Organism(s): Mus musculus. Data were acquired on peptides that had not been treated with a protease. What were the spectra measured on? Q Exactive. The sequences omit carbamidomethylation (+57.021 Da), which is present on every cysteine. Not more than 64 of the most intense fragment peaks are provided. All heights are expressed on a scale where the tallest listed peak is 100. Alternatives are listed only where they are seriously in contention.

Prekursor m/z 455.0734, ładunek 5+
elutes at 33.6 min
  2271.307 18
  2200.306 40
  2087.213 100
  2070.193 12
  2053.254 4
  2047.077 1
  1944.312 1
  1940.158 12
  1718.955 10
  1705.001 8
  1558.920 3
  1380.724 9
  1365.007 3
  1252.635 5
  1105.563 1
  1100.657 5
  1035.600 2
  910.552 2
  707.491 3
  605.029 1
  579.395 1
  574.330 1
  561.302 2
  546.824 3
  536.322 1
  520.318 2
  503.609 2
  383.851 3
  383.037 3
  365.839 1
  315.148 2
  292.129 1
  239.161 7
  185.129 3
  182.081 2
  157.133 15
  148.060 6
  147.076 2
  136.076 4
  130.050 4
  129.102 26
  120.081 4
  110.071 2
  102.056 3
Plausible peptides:
  ALIRVPLKKMKSIRETMKE	probable
Modifications: none
Elemental formula: C100H183N29O26S2
Precursor mass error: -1.1 ppm
Matched intensity: 64%
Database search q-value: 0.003
Measured neutral mass: 2270.331 Da
Stretches of unproven order: I3-V5, P6-L7, K11-K18
Peak assignments: 148.060 (y1); 561.302 (y9^2); 1252.635 (y10); 1380.724 (y11); 503.609 (y12^3); 1718.955 (y14); 2087.213 (y17); 2200.306 (y18); 1100.657 (y18^2); 185.129 (b2); 130.050 (y1-H2O); 2070.193 (y17-NH3); 1035.600 (y17-NH3^2); 157.133 (a2); 102.056 (imm. E)